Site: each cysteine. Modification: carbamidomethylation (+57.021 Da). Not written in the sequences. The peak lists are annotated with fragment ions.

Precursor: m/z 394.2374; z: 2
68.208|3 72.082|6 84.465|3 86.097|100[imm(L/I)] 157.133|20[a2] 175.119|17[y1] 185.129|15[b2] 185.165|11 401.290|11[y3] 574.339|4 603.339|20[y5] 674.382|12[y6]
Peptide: IASDLIR [98%]
Chemical formula: C34H62N10O11; Calculated monoisotopic mass: 786.4600 Da; Precursor error: +0.4 ppm; Explained intensity: 88%; Bonds covered: 4 of 6; Precursor neutral mass: 786.460 Da

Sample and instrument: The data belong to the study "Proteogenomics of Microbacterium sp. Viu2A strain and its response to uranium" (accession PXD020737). organism=Microbacterium sp. Conditions of this sample: strain: Viu2A. The protease used was trypsin. Acquisition instrument: Q Exactive HF.